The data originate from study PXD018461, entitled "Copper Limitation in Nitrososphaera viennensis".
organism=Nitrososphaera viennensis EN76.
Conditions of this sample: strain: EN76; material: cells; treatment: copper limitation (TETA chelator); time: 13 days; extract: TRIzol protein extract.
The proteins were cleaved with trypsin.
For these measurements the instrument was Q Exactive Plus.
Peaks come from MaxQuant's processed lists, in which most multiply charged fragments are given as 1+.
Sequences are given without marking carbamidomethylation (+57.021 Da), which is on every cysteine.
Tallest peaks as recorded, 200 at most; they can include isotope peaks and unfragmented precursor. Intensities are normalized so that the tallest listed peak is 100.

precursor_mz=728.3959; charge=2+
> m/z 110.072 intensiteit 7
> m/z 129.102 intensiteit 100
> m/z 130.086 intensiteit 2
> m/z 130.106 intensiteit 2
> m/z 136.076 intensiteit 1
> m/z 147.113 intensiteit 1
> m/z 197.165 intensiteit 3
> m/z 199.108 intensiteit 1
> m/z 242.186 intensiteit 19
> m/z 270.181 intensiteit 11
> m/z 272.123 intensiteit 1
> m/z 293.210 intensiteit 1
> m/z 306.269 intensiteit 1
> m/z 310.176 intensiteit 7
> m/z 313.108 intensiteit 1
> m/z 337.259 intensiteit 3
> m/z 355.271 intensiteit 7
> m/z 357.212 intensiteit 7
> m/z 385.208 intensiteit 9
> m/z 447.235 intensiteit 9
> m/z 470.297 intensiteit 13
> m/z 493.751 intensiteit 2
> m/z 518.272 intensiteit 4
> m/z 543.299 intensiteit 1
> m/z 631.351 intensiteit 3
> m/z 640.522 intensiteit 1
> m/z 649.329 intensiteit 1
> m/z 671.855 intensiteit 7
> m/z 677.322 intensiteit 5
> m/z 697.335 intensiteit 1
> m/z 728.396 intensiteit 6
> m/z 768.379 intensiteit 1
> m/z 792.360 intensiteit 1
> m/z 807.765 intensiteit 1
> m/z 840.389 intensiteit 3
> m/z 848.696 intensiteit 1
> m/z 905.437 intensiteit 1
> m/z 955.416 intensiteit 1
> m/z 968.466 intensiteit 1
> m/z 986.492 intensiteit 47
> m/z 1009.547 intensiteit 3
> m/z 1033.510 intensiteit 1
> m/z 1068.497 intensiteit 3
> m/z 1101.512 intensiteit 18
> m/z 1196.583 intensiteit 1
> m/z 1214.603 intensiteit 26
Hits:
- IKLDPEELAHYK - very strong
Molecular formula: C67H106N16O20 | Theoretical neutral mass: 1454.7769 Da | Precursor mass error: +0.2 ppm | Bonds covered: 9 of 11 | Neutral mass: 1454.777 Da
Fragment assignments:
110.072,Imm-H
129.102,y1-H2O
130.086,y1-NH3
130.106,y1-H2O M+1
136.076,Imm-Y
147.113,y1
242.186,b2
310.176,y2
337.259,b3-H2O
355.271,b3
357.212,internal-KLD
447.235,y3
470.297,b4
493.751,y8 2+
518.272,y4
631.351,y5
671.855,y11 2+
677.322,internal-PEELAH
728.396,precursor 2+
986.492,y8
1009.547,b9
1101.512,y9
1196.583,y10-H2O
1214.603,y10